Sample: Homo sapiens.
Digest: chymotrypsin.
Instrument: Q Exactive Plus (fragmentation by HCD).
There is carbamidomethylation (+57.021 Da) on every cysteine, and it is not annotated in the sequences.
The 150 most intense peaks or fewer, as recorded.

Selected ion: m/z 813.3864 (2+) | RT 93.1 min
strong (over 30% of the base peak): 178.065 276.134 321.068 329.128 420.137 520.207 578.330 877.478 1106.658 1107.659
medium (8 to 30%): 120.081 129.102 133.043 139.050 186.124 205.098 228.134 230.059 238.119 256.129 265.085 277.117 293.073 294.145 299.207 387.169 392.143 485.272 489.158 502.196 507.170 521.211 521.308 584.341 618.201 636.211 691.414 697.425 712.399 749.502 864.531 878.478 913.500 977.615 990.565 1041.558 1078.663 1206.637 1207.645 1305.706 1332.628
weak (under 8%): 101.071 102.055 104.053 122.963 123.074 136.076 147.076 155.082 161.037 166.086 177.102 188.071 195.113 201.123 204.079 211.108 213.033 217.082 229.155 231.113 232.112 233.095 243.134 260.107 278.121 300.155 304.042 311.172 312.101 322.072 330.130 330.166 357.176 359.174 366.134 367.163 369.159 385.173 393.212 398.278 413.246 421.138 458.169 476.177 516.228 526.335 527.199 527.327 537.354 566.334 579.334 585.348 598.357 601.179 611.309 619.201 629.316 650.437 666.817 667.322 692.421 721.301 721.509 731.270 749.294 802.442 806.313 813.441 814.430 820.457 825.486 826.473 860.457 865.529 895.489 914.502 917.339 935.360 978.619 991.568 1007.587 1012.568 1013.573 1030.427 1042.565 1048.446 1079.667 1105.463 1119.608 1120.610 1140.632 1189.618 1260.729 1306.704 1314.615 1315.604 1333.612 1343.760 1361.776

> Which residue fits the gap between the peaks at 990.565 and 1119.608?
The interval measures 129.043 and matches glutamate (E), residue mass 129.043.

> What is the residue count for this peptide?
14 residues in total.

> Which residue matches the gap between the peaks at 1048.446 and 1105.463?
A residue mass of 57.021, that of glycine (G), matches the observed gap of 57.017.

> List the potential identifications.
- CCVSELGELGKVQF	0.99

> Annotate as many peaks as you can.
| m/z | ion |
|---|---|
| 321.068 | b2 |
| 420.137 | b3 |
| 877.478 | y8 |
| 276.134 | y2-H2O |
| 578.330 | y5 |
| 1206.637 | y11 |
| 277.117 | y2-NH3 |
| 990.565 | y9 |
| 133.043 | a1 |
| 691.414 | y6 |
| 294.145 | y2 |
| 618.201 | b5-H2O |
| 1207.645 | y11 13C |
| 293.073 | a2 |
| 1305.706 | y12 |
| 1332.628 | b12 |
| 878.478 | y8 13C |
| 120.081 | imm(F) |
| 489.158 | b4-H2O |
| 507.170 | b4 |
| 299.207 | LGK internal |
| 521.308 | y4 |
| 636.211 | b5 |
| 392.143 | a3 |
| 935.360 | b8 |
| 300.155 | ELG internal |
| 398.278 | LGKV internal |
| 1119.608 | y10 |
| 1306.704 | y12 13C |
| 749.294 | b6 |
| 166.086 | y1 |
| 991.568 | y9 13C |
| 322.072 | b2 13C |
| 579.334 | y5 13C |
| 421.138 | b3 13C |
| 820.457 | y7 |
| 1048.446 | b9 |
| 619.201 | b5-H2O 13C |
| 393.212 | y3 |
| 1105.463 | b10 |
| 101.071 | imm(Q) |
| 692.421 | y6 13C |
| 357.176 | GELG internal |
| 1120.610 | y10 13C |
| 1314.615 | b12-H2O |
| 721.301 | a6 |
| 666.817 | b12++ |
| 1189.618 | y11-NH3 |
| 667.322 | b12++ 13C |
| 330.166 | SEL internal |
| 860.457 | y8-NH3 |
| 102.055 | imm(E) |
| 1030.427 | b9-H2O |
| 802.442 | y7-H2O |
| 278.121 | y2-NH3 13C |
| 806.313 | b7 |

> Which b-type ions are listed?
b2, b3, b4, b5, b6, b7, b8, b9, b10 and b12.